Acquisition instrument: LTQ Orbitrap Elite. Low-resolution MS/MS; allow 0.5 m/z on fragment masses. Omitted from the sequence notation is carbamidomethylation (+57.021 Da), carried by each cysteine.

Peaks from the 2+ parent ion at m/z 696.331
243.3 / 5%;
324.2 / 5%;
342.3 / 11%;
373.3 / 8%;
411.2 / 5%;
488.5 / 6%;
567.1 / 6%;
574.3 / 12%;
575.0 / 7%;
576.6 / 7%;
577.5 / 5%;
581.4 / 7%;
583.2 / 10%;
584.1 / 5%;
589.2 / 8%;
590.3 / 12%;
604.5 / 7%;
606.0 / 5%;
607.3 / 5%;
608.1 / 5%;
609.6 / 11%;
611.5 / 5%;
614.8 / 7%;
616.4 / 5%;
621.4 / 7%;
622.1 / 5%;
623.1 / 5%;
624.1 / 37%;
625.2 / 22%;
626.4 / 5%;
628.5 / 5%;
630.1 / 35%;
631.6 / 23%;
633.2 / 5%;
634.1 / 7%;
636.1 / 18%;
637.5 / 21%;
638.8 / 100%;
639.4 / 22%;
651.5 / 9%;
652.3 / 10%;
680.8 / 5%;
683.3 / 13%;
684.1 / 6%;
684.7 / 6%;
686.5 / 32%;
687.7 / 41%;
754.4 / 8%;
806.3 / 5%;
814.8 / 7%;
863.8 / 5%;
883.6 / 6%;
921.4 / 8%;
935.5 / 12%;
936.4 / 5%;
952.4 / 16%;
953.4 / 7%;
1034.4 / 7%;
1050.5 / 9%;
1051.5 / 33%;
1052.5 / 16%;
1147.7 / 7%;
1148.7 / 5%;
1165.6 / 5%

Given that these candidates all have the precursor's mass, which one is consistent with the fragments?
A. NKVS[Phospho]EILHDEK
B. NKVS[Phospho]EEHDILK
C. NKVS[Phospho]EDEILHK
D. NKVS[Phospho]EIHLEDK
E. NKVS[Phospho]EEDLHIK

B
Matches (b and y ions) = 8 for A, 12 for B, 8 for C, 8 for D and 10 for E.

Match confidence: 0.99
Identified fragments:
| m/z | ion |
|---|---|
| 324.2 | b(3)-H2O |
| 342.3 | b(3) |
| 373.3 | y(3) |
| 411.2 | b(4)-H3PO4 |
| 488.5 | y(4) |
| 574.3 | b(10)-H3PO4²⁺ |
| 590.3 | y(10)-H3PO4²⁺ |
| 621.4 | b(5)-NH3 |
| 639.4 | y(10)²⁺ |
| 687.7 | prec-H2O²⁺ |
| 754.4 | y(6) |
| 806.3 | b(7)-H3PO4 |
| 883.6 | y(7) |
| 921.4 | b(8)-H3PO4 |
| 952.4 | y(8)-H3PO4 |
| 953.4 | y(8)-H3PO4 iso1 |
| 1034.4 | b(9)-H3PO4 |
| 1050.5 | y(8) |
| 1051.5 | y(9)-H3PO4 |
| 1052.5 | y(9)-H3PO4 iso1 |
| 1147.7 | b(10)-H3PO4 |
| 1148.7 | b(10)-H3PO4 iso1 |